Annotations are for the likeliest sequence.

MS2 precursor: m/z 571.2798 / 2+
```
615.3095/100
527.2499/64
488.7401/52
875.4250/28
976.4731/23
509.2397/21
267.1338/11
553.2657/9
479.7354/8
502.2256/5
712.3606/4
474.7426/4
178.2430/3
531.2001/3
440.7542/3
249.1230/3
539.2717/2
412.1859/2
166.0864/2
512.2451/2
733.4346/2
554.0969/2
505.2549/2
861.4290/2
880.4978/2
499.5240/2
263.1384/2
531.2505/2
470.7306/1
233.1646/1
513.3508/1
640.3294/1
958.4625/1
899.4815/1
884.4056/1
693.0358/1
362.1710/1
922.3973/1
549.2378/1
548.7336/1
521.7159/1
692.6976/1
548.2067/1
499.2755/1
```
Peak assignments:
* 166.0864 = y(1)
* 249.1230 = y(2)-H2O
* 267.1338 = y(2)
* 362.1710 = internal PYT
* 412.1859 = y(3)-H2O
* 479.7354 = b(8)-H2O++
* 488.7401 = b(8)++
* 502.2256 = b(4)
* 509.2397 = y(4)-H2O
* 512.2451 = y(8)-NH3++
* 527.2499 = y(4)
* 615.3095 = b(5)
* 640.3294 = y(5)
* 712.3606 = b(6)
* 875.4250 = b(7)
* 884.4056 = y(7)
* 958.4625 = b(8)-H2O
* 976.4731 = b(8)
Proposed sequence: TRDELPYTF - firm
Precursor error: -0.1 ppm | Backbone bonds with an ion: 6 of 8 | From protein: Nucleolar protein 14 (NOP14, P78316) | Location: 418-426 | Precursor neutral mass: 1140.545 Da | Order taken from the database: T1-R2, D3-E4

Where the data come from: Taxon: Homo sapiens. Immunopeptidome study searching for HLA class I ligands derived from upstream open reading frames (uORFs) in malignant and benign tissues to find tumor-associated antigens. This deposit holds only benign CD34-enriched hematopoietic progenitor cells from five donors, each measured in 3 to 5 technical replicate injections. Sample details: material: CD34-enriched hematopoietic progenitor cells from mobilized blood; clinical group: benign (no hematological malignancy); extract: HLA class I peptides (W6/32 immunoaffinity); method: nano-LC-MS/MS, Orbitrap Fusion Lumos, CID, positive. Measurement was carried out with no protease digestion. How were the ions fragmented? By CID.